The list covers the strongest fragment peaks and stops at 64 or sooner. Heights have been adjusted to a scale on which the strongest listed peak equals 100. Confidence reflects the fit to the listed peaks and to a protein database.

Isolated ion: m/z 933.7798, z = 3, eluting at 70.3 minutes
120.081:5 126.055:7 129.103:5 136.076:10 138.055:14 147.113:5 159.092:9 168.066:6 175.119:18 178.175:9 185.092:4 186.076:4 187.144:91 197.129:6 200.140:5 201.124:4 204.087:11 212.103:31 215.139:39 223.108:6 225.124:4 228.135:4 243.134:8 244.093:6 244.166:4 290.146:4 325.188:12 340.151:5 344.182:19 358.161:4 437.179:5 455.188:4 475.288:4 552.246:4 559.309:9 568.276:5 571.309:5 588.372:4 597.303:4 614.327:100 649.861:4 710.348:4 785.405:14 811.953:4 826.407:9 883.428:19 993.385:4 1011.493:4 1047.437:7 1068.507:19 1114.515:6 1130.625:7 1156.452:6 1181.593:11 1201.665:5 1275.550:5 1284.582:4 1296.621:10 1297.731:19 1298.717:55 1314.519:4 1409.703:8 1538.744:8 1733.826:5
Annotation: 175.119: y1 | 290.146: y2 | 614.327: y5 | 826.407: y7 | 883.428: y8 | 1011.493: y9 | 1068.507: y10 | 1181.593: y11 | 1296.621: y12 | 1409.703: y13 | 1538.744: y14 | 1114.515: y21²⁺ | 215.139: b2 | 344.182: b3 | 571.309: b5 | 597.303: y5-NH3 | 197.129: b2-H2O | 187.144: a2 | 200.140: internal LN-CO | 212.103: internal PN | 225.124: internal IE-H2O | 228.135: internal LN | 243.134: internal IE | 325.188: internal PNL | 340.151: internal ELD-H2O | 358.161: internal ELD | 136.076: imm(Y)
Call: TIELNSTGSYGHELDLGQGPDPNLDR with an M+1 precursor
Est. probability: 80%
Not ruled out: TIELN[+0.9840]STGSYGHELDLGQGPDPNLDR 10%
Organism: Mus musculus

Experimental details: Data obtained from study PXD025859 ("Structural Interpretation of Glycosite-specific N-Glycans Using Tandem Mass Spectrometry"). Sample conditions: organism: Mus musculus; material: brain; treatment: hexosaminidase. Protein cleavage by trypsin. The mass spectrometer used was Orbitrap Fusion Lumos, with HCD as the fragmentation method.